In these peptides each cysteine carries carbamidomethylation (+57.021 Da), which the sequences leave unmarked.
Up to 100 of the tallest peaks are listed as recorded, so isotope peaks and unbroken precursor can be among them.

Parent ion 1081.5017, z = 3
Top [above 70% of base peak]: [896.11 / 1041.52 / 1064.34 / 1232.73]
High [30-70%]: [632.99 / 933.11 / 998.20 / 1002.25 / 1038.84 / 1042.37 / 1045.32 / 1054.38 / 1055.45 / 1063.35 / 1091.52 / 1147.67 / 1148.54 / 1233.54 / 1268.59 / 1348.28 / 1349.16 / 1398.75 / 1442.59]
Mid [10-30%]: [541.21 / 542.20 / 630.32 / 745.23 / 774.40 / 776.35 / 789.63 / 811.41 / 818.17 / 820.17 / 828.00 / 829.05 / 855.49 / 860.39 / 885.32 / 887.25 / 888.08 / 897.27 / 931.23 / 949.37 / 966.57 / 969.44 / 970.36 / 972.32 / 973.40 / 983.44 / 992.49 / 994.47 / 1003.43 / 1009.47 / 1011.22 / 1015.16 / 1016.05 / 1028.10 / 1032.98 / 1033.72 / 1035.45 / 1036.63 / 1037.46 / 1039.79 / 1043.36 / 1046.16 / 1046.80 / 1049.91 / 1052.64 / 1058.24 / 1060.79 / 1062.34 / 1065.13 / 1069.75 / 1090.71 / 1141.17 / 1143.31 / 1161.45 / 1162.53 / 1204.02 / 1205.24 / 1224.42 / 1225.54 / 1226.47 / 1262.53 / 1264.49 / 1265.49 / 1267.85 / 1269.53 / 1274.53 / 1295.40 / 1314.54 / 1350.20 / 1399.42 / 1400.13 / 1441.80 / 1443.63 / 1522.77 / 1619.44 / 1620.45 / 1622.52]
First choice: AGACSTCAGLLVSGEVDQSDGSFLDDNQIKK
Confidence: 0.99
Next best: n/a
Modifications: only the fixed ones
Elemental formula: C133H216N38O52S2
Calculated mass: 3241.4867 Da
Precursor mass error: -1.1 ppm
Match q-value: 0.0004
Order not shown by the fragments: A1-G2, A3-C4, E15-V16, D17-D20, G21-F23, N27-K31
Ion assignments: 1041.52 = y19 2+; 1232.73 = y23 2+; 1442.59 = y27 2+; 1147.67 = y21 2+; 1348.28 = y25 2+; 998.20 = y18 2+; 1268.59 = y24 2+; 632.99 = y11 2+; 1038.84 = y29 3+; 1398.75 = y26 2+; 1091.52 = y20 2+; 855.49 = y15 2+; 1264.49 = y11; 1161.45 = b12; 1204.02 = y22 2+; 745.23 = y6; 860.39 = y7; 973.40 = y8; 1062.34 = b11 or b22 2+; 630.32 = y5; 1162.53 = b12 isotope; 969.44 = y17 2+; 949.37 = b10

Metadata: The protein sample was treated with trypsin for digestion. MS2 fragmentation method: CID. Fragment tolerance: 0.5 m/z.